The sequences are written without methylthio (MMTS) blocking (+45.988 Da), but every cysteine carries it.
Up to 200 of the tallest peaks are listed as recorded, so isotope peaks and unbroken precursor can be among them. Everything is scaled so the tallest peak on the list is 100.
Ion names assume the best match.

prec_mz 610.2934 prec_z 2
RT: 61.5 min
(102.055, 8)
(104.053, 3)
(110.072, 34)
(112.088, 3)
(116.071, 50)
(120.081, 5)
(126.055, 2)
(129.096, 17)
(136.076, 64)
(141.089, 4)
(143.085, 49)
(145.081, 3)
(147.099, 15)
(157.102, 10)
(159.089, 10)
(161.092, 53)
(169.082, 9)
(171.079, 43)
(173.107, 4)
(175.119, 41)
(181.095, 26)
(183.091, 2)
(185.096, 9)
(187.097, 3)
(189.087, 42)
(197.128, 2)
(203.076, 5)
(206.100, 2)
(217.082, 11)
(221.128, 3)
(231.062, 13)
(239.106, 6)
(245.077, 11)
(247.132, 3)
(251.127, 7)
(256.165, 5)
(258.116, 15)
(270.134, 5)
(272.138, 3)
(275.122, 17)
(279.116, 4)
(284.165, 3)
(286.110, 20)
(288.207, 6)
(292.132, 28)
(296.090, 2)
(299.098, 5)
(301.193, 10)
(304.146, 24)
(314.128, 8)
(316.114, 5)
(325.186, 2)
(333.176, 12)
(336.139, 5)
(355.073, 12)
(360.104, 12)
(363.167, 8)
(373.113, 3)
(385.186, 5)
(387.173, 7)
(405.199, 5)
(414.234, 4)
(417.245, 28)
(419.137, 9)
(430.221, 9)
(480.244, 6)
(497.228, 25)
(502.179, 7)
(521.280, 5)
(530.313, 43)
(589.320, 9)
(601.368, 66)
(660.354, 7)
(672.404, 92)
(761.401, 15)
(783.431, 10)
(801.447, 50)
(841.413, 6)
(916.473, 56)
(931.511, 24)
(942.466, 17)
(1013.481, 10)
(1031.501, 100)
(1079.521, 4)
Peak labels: 175.12 -> y1 +R; 417.25 -> y3 +LE; 601.37 -> y5 +AL; 672.40 -> y6 +A; 801.45 -> y7 +E; 916.47 -> y8 +D; 1031.50 -> y9 +D; 189.09 -> b2 +ST; 419.14 -> b4 +DD; 783.43 -> y7-H2O; 1013.48 -> y9-H2O; 161.09 -> a2; 217.08 -> internal TD; 231.06 -> internal DD; 245.08 -> internal DE; 256.17 -> internal AAL; 316.11 -> internal DEA; 360.10 -> internal DDE; 102.06 -> imm. E; 112.09 -> imm. R-NH3
Putative peptide: STDDEAALLER [0.99]
Modifications: none
Molecular formula: C49H82N14O22
Theoretical neutral mass: 1218.5728 Da
Error: -0.5 ppm
Explained intensity: 44%
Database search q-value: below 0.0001
From protein: Caldesmon (CALD1, P12957)
Position in protein: 82-92
Species: Gallus gallus
Stretches of unproven order: S1-T2, A7-L8, L9-E10

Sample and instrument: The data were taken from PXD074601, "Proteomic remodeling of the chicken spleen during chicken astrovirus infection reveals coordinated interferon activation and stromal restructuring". Sample source (organism): Gallus gallus. Recorded for this sample: strain: specific-pathogen-free White Leghorn; material: spleen; time: 4 days post-infection. Digestion was done with trypsin. What were the spectra measured on? Q Exactive.